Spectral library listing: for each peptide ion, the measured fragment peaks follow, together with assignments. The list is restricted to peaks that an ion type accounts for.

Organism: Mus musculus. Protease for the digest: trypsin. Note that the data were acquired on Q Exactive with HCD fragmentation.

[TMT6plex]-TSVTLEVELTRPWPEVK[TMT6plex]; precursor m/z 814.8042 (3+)
```text
102.06 (0.04) imm. E
112.09 (0.04) imm. R-NH3
215.14 (0.04) int(TL)
230.17 (1.00) whole tag
284.14 (0.07) int(PW)
303.22 (0.04) a1+
326.17 (0.05) int(PEV)
331.22 (0.24) b1+
376.28 (0.41) y1+
390.26 (0.05) a2+
418.25 (0.26) b2+
475.34 (0.31) y2+
489.32 (0.06) a3+
517.32 (0.16) b3+
600.35 (0.08) b4-H2O+
618.37 (0.16) b4+
677.91 (0.17) y9++
701.44 (0.51) y4+
729.92 (0.07) b11++
731.45 (0.17) b5+
791.96 (0.07) y11++
809.14 (0.05) precursor-NH3+++
860.49 (0.31) b6+
959.55 (0.05) b7+
963.55 (0.07) y14++
984.56 (0.15) y6+
985.57 (0.18) y6+ iso1
1088.61 (0.05) b8+
1483.85 (0.05) y10+
```
How sure: confident